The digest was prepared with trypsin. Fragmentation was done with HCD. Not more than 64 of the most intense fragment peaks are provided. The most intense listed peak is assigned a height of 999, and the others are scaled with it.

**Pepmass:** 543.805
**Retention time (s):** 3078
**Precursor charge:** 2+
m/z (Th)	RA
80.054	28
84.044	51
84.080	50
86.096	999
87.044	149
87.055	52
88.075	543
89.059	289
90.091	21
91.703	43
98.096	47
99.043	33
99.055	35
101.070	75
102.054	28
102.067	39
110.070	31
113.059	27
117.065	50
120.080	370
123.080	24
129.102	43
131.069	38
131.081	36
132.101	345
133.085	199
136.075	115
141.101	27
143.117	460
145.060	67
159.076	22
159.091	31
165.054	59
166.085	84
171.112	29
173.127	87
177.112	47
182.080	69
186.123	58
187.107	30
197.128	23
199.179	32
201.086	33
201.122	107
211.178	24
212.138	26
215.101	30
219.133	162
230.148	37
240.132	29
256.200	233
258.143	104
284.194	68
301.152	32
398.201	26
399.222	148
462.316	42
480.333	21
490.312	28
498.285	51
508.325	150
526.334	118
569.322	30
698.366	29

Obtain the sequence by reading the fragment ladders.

The precursor is at m/z 543.805, its charge is 2+, and its neutral mass is 1085.595 Da.

b series (read from the N-terminus; start 1.007, a proton):
b1 171.112: +170.105 = L/I with the terminal +57.02
b2 284.194: +113.082 = L/I
b3 399.222: +115.028 = D
b4 498.285: +99.063 = V
b5 569.322: +71.037 = A
b6 698.366: +129.044 = E
Subtract the last b ion from the whole peptide (MH+, less water): 370.23 = a gap (residues unknown)

These steps get as far as (+57.02)-LLDVAE[gap 370.23], leaving the gaps open. L stands for leucine or isoleucine, which have the same mass.

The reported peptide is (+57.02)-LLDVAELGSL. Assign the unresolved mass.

The gap of 370.23 is LGSL, calculated 370.222.
The peptide's calculated mass is 1085.597 Da.

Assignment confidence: 0.85
Fragment matches: imm(E-H2O) 84.044, imm(L/I) 86.096, imm(E) 102.054, internal-GS-CO 117.065, y1 132.101, a1 143.117, internal-GS 145.060, b1 171.112, internal-DV-CO 187.107, internal-AE 201.086, y2-H2O 201.122, internal-DV 215.101, y2 219.133, a2 256.200, y3-H2O 258.143, b2 284.194, b3 399.222, b4 498.285, b5 569.322, b6 698.366